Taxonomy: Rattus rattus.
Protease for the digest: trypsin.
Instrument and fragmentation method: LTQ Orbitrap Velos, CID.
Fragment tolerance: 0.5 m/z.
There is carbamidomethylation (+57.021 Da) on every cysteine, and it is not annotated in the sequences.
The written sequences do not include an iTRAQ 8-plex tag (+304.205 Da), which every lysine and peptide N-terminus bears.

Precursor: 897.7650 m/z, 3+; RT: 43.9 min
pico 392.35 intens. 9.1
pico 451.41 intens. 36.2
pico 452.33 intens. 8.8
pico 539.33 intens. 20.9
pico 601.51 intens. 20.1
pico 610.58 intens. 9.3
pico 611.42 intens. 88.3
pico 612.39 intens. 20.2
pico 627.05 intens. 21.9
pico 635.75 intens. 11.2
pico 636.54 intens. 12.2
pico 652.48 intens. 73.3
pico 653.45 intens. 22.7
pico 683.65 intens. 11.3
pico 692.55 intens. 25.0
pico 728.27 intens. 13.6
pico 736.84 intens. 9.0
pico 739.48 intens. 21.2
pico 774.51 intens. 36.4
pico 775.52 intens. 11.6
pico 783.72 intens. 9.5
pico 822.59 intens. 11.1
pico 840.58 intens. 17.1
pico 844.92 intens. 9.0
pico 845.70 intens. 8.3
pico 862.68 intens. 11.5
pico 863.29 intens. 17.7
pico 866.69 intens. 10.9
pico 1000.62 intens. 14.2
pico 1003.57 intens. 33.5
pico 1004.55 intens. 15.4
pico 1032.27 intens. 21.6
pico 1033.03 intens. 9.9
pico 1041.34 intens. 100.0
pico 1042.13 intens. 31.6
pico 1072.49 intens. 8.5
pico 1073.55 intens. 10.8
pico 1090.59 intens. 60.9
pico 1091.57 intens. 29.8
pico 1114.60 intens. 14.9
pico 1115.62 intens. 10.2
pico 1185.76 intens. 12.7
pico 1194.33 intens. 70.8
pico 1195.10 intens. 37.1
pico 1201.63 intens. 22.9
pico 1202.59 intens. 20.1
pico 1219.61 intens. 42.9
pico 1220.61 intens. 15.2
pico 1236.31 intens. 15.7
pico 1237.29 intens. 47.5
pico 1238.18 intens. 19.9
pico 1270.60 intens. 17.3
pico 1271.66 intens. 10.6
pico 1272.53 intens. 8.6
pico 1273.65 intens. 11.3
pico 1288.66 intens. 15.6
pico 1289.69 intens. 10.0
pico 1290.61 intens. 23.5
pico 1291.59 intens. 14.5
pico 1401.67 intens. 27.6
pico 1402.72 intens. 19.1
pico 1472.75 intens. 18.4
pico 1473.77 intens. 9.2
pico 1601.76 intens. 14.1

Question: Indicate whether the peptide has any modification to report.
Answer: Nope.

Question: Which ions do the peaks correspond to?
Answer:
- 451.41: y1 +K
- 611.42: y2 +C
- 774.51: y3 +Y
- 1003.57: y5 +DN
- 1090.59: y6 +S
- 1219.61: y7 +E
- 610.58: y7^2
- 1290.61: y8 +A
- 392.35: b1 +S
- 539.33: b2 +F
- 652.48: b3 +I
- 739.48: b4 +S
- 840.58: b5 +T
- 1000.62: b6 +C
- 1114.60: b7 +N
- 1201.63: b8 +S
- 1288.66: b9 +S
- 1401.67: b10 +L
- 1472.75: b11 +A
- 1601.76: b12 +E
- 844.92: b13^2 +S
- 1041.34: b16^2 +DNY
- 1073.55: y6-17
- 1273.65: y8-17
- 822.59: b5-18
- 692.55: b10-18^2
- 1032.27: b16-18^2
- 736.84: b11^2 or y10-18^2
- 452.33: y1 iso1
- 612.39: y2 iso1
- 653.45: b3 iso1
- 775.52: y3 iso1
- 1004.55: y5 iso1
- 1091.57: y6 iso1
- 1115.62: b7 iso1
- 1220.61: y7 iso1
- 1289.69: b9 iso1
- 1291.59: y8 iso1
- 1402.72: b10 iso1
- 1473.77: b11 iso1

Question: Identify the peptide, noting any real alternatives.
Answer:
1. SFISTCNSSLAESDNYCK - 99%

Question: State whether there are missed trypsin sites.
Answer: No missed sites.

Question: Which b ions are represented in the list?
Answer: b1, b2, b3, b4, b5, b6, b7, b8, b9, b10, b11, b12, b13 and b16.

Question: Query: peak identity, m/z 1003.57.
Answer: The peak at m/z 1003.57 belongs to y5, i.e. the last 5 residues (DNYCK), charge 1+.